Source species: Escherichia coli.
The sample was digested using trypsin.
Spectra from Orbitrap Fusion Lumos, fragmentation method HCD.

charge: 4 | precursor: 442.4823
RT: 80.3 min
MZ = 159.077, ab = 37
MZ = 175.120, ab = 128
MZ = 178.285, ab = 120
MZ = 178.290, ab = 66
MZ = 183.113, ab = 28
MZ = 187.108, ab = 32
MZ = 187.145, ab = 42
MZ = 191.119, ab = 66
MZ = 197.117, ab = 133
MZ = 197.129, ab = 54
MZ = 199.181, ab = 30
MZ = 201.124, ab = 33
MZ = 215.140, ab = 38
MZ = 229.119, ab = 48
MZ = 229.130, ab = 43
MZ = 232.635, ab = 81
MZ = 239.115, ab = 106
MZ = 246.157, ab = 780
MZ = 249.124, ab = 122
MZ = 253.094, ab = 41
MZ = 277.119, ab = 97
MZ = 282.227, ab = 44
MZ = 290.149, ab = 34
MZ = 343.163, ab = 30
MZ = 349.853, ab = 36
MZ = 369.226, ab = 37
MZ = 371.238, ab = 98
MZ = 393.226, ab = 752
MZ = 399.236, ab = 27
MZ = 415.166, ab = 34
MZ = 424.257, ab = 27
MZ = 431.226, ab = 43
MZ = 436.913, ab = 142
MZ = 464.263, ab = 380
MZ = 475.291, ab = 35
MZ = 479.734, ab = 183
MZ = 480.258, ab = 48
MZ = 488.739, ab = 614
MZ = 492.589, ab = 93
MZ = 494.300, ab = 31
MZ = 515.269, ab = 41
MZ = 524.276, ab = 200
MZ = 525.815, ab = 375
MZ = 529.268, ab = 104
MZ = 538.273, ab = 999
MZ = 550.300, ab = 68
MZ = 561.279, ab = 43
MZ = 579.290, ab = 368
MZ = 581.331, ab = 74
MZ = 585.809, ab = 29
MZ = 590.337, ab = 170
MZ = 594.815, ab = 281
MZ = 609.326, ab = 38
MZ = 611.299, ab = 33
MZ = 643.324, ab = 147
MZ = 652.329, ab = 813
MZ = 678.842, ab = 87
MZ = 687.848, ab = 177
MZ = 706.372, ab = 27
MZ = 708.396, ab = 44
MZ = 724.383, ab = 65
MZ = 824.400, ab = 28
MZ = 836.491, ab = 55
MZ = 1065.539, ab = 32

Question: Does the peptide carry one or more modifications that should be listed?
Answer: The answer is no.

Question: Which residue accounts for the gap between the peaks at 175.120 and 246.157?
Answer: A difference of 71.037 is observed; it matches alanine (A), residue mass 71.037.

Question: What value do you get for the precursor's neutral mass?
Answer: The calculation (m/z − 1.00728) × 4 returns 1765.900 Da.

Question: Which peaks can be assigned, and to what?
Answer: y1 (175.120) | TI-CO internal (187.145) | y3 2+ (197.117) | TI-H2O internal (197.129) | LD-CO internal (201.124) | TI internal (215.140) | LD internal (229.119) | y2-NH3 (229.130) | y4 2+ (232.635) | b2 (239.115) | y2 (246.157) | HD internal (253.094) | y5 2+ (290.149) | y3 (393.226) | b7 2+ (431.226) | y4 (464.263) | b8-H2O 2+ (479.734) | b4 (480.258) | b8 2+ (488.739) | b9-H2O 2+ (529.268) | b9 2+ (538.273) | y5-H2O (561.279) | y5 (579.290) | b10-H2O 2+ (585.809) | b10 2+ (594.815) | b5 (611.299) | b11-H2O 2+ (643.324) | b11 2+ (652.329) | b12-H2O 2+ (678.842) | b12 2+ (687.848) | b6-H2O (706.372) | b6 (724.383)

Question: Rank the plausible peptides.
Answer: HTIQMLHDVLDAFAR (confidence 99%)

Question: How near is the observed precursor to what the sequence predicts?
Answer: From the calculated m/z, 442.4806, an error of +3.8 ppm follows.